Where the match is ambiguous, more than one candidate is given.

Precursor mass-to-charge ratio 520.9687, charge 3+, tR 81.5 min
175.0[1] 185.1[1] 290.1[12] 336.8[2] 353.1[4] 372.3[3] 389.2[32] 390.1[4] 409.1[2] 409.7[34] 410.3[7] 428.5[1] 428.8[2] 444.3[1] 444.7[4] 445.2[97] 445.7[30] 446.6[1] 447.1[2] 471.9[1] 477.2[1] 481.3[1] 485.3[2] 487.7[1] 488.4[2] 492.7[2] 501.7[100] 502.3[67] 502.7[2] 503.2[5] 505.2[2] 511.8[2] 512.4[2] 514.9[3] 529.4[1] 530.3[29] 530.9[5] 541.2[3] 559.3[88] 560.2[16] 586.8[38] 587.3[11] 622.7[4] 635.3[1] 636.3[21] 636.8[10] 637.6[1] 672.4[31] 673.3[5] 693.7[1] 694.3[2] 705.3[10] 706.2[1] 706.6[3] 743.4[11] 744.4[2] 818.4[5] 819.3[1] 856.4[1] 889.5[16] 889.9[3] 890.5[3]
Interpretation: (tmtpro)-AEEALAIGLVDR (confidence 99%)
Modified residues: a TMTpro tag on the N-terminus; Elemental formula: C62[13C]7H118N16[15N]2O22; Calculated mass: 1559.8844 Da; Source protein: enoyl-CoA hydratase (KY5_5599, A0A291QGH4); Order not fixed by the main ion series: A1-A4, D11-R12
Ions assigned:
- 290.1: y2
- 389.2: y3
- 502.3: y4
- 559.3: y5
- 672.4: y6
- 336.8: y6^2+
- 743.4: y7
- 705.3: b4
- 818.4: b5
- 409.7: b5^2+
- 889.5: b6
- 445.2: b6^2+
- 501.7: b7^2+
- 530.3: b8^2+
- 586.8: b9^2+
- 636.3: b10^2+
- 485.3: y4-NH3
- 541.2: y5-H2O
- 390.1: y3 iso1
- 560.2: y5 iso1
- 673.3: y6 iso1
- 706.2: b4 iso1
- 744.4: y7 iso1
- 819.3: b5 iso1

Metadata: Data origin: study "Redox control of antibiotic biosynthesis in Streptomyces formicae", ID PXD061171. In terms of species, the sample is from Streptomyces formicae. Peptides were produced with trypsin as the protease. Fragmentation by CID; spectra measured on Orbitrap Eclipse. Low-resolution MS/MS; allow 0.5 m/z on fragment masses.